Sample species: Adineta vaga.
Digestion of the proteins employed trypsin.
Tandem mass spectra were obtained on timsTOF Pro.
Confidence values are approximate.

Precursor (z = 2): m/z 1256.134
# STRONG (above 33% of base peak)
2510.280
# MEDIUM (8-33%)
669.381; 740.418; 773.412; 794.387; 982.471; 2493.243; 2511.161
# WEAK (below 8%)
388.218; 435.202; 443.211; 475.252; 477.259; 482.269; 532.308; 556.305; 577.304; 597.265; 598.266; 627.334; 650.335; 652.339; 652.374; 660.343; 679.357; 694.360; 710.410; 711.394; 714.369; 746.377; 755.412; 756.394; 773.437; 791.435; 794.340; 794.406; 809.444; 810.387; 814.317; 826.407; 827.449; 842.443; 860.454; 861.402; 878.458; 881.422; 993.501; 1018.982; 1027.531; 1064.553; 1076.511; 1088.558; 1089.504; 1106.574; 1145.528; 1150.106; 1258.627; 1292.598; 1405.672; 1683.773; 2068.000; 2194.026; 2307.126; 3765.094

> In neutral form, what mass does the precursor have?
2510.253 Da = 2 × (m/z − 1.00728).

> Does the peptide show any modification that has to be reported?
Reportable modification: yes; carbamidomethylation on C19.

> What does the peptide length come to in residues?
It has 21 residues.

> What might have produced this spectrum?
TFINTTLSDILFYTSPVYC(+57.02)QK
Confidence: 99%
Next best: nothing close

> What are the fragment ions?
  435.202 y3
  577.304 b5
  598.266 y4
  660.343 b6-H2O
  773.412 b7-H2O
  791.435 b7
  794.387 y6
  860.454 b8-H2O
  878.458 b8
  881.422 y7
  982.471 y8
  993.501 b9
  1088.558 b10-H2O
  1106.574 b10
  1145.528 y9
  1292.598 y10
  1405.672 y11

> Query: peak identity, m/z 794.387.
m/z 794.387 is y6: the last 6 residues (PVYCQK), charge 1+.

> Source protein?
DDHD domain-containing protein (XAT740_LOCUS19780, A0A814R8I2, Adineta ricciae), residues 541 to 561; it is shared, with other genes numbering 2.